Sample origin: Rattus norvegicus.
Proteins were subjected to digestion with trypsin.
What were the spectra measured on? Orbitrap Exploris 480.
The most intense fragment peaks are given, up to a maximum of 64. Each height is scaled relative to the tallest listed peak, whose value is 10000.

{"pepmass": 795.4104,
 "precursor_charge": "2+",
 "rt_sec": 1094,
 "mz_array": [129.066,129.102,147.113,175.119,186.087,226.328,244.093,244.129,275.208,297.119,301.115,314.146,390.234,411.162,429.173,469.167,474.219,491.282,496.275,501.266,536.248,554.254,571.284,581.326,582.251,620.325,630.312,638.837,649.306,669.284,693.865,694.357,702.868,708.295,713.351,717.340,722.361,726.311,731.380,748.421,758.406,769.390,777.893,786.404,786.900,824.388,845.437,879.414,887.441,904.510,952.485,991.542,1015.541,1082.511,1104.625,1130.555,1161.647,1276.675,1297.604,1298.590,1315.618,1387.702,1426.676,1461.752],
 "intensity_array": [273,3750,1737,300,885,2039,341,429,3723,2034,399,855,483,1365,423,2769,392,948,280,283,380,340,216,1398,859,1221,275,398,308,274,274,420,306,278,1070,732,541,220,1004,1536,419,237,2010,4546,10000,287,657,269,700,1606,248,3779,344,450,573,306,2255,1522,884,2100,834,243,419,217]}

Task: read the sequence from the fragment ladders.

The precursor's neutral mass is 1588.806 Da, given m/z 795.4104 and charge 2+.

Here is the y series, read from the C-terminus and starting from water plus a proton (19.018):
y1 147.113: +128.095 = K
y2 275.208: +128.095 = K
y3 390.234: +115.026 = D
y4 491.282: +101.048 = T
y5 620.325: +129.043 = E
y6 748.421: +128.096 = K
y(n) 904.510: +156.089 = maybe R, or G + V; order not shown
y(n) 991.542: +87.032 = S
y(n) 1104.625: +113.083 = L/I
y(n) 1161.647: +57.022 = G
y(n) 1276.675: +115.028 = D
y(n) 1461.752: +185.077 = maybe A + N, or G + Q; order not shown
From the last y ion to the intact peptide (MH+): 128.06 = Q

b-ion ladder, read starting at the N-terminus, from a single proton (1.007):
b2 186.087: +185.080 = maybe A + N, or G + Q; order not shown
b3 314.146: +128.059 = Q
b4 429.173: +115.027 = D
b(n) 1315.618: +886.445 = a gap that this step does not resolve
Last b ion to whole peptide (MH+, less water): 256.18 = a gap consistent with K + K

Given the precursor mass, the b ion at 186.087 and the y ion at 1461.752 break bonds that are 57.02 apart: G

These singly charged ions give only part of the sequence: QGQDGLS{156.089}KETDKK. Any L could be I.

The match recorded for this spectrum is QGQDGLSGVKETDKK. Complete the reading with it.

GV accounts for the 156.089 gap (calc. 156.090).
The peptide's calculated mass is 1588.806 Da.

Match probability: 99%
Interpreted peaks:
129.102 y1-H2O
147.113 y1
186.087 b2
244.093 internal QD
244.129 internal DK
275.208 y2
297.119 b3-NH3
301.115 internal GQD
314.146 b3
390.234 y3
411.162 b4-H2O
429.173 b4
469.167 b5-NH3
474.219 internal KETD
491.282 y4
496.275 y9²⁺
581.326 y11²⁺
582.251 b6-NH3
620.325 y5
638.837 y12²⁺
649.306 b13-H2O²⁺
669.284 b7-NH3
693.865 y13-H2O²⁺
694.357 y13-NH3²⁺
702.868 y13²⁺
713.351 b14-H2O²⁺
722.361 b14²⁺
726.311 b8-NH3
731.380 y14²⁺
748.421 y6
786.404 precursor-H2O²⁺
786.900 precursor-NH3²⁺
824.388 b9-H2O
904.510 y8
952.485 b10-H2O
991.542 y9
1082.511 b11-NH3
1104.625 y10
1161.647 y11
1276.675 y12
1297.604 b13-H2O
1298.590 b13-NH3
1315.618 b13
1387.702 y13-NH3
1426.676 b14-NH3
1461.752 y14